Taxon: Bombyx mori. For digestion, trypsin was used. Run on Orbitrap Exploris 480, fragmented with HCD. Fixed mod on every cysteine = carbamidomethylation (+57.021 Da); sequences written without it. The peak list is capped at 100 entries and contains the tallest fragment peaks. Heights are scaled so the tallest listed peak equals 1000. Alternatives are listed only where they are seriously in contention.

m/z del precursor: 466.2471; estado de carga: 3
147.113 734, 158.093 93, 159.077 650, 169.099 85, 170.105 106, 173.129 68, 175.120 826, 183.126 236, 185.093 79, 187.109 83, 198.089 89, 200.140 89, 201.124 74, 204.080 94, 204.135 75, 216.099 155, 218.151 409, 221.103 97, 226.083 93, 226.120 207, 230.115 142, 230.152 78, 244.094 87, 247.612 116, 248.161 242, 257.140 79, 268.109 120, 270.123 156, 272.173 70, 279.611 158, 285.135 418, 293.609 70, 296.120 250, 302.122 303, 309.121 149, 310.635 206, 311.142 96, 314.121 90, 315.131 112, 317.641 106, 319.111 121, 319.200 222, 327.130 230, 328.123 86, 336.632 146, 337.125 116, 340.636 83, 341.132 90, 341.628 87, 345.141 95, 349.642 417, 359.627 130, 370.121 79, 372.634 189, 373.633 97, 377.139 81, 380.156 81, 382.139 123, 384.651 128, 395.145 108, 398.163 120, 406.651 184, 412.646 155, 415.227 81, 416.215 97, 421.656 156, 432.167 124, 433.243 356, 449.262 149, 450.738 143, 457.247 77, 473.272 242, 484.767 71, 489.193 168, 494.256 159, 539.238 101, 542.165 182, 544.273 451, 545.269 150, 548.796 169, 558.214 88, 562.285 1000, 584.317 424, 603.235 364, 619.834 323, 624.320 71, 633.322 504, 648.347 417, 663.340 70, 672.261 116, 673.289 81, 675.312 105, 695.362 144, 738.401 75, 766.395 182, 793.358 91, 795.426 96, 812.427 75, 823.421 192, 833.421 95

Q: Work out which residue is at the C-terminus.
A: K (lysine).

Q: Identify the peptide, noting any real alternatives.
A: TGAAQRPNGAPQTK
Certainty: high, 99%
Not ruled out: none

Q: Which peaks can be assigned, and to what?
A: 147.113 is y1, 159.077 is b2, 584.317 is y11++, 648.347 is y13++, 619.834 is y12++, 473.272 is y4, 248.161 is y2, 548.796 is y10++, 230.115 is b3, 230.152 is y2-H2O, 812.427 is y8, 484.767 is y9++
Probably mixed in: FHM(ox)GNCAENTAK/3 at m/z 465.86, with 218.151 is y2, 285.135 is b2, 319.200 is y3, 433.243 is y4, 489.193 is b4, 562.285 is y5, 603.235 is b5, 633.322 is y6, 793.358 is y7